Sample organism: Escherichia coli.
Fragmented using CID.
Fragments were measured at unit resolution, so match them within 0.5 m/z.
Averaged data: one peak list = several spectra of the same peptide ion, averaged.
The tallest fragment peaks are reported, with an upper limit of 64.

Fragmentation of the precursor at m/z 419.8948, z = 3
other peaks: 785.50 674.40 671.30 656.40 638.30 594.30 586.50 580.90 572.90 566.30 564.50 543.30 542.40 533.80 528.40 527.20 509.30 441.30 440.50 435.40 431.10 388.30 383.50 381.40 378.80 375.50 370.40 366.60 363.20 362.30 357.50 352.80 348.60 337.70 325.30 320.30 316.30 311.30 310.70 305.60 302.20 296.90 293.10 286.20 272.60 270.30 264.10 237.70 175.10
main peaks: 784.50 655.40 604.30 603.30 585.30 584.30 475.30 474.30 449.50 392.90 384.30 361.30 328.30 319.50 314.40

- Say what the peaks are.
  603.30 = y4+; 474.30 = y3+; 361.30 = y2+; 328.30 = b6++; 392.90 = b7++; 604.30 = y4+ M+1; 449.50 = b8++; 655.40 = b6+; 585.30 = y4-H2O+; 475.30 = y3+ M+1; 584.30 = b5+; 784.50 = b7+; 362.30 = y2+ M+1; 175.10 = y1+; 527.20 = b4+; 509.30 = b4-H2O+; 337.70 = y5++; 542.40 = b9++; 237.70 = y3++; 572.90 = y9++; 270.30 = b2+; 674.40 = y5+; 785.50 = b7+ M+1; 566.30 = b5-H2O+

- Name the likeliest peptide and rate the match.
  - LREQGAELWR, probability 99%

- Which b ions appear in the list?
  b2, b4, b5, b6, b7, b8 and b9.

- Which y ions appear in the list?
  y1, y2, y3, y4, y5 and y9.

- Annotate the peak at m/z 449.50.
  m/z 449.50 = b8++; the first 8 residues (LREQGAEL), charge 2+.

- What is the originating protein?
  Sulfite reductase [NADPH] flavoprotein alpha-component (cysJ, P38038), residues 532 to 541.